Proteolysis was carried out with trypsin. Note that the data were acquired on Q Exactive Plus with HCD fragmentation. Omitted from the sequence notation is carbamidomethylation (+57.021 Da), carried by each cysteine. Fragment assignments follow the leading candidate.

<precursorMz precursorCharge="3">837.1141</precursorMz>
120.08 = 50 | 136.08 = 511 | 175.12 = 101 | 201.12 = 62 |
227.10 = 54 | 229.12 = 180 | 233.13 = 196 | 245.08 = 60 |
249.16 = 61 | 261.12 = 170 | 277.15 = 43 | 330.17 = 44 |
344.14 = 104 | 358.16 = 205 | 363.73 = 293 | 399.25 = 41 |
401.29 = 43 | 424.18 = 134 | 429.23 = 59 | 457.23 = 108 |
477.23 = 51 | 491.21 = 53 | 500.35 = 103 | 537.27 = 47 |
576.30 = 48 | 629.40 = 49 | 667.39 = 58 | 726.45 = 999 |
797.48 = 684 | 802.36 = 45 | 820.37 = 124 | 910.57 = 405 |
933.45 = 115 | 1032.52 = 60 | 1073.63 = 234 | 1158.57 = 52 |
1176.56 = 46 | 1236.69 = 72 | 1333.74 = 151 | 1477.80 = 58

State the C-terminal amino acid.
Arginine, R.

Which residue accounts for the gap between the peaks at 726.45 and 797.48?
Gap of 71.03 observed, consistent with residue mass 71.04 for alanine (A).

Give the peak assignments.
175.12 y1; 401.29 y3; 500.35 y4; 629.40 y5; 726.45 y6; 363.73 y6^2; 797.48 y7; 399.25 y7^2; 910.57 y8; 1073.63 y9; 1236.69 y10; 1333.74 y11; 1477.80 y13; 229.12 b2; 358.16 b3; 457.23 b4; 820.37 b7; 933.45 b8; 1032.52 b9; 1176.56 b11; 802.36 b7-H2O; 1158.57 b11-H2O; 201.12 a2; 330.17 a3; 429.23 a4; 227.10 PE internal; 233.13 PY-CO internal; 245.08 DE internal; 249.16 YI-CO internal; 261.12 PY internal; 277.15 YI internal; 344.14 DEV internal; 424.18 PYY internal; 477.23 EVFT internal; 491.21 DEVF internal; 537.27 PYYI internal; 120.08 Imm-F; 136.08 Imm-Y

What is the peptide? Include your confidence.
IDEVFTDIVGSPYYIAPEVLLR 0.99

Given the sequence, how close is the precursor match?
Calculated m/z: 837.1123; error: +2.1 ppm.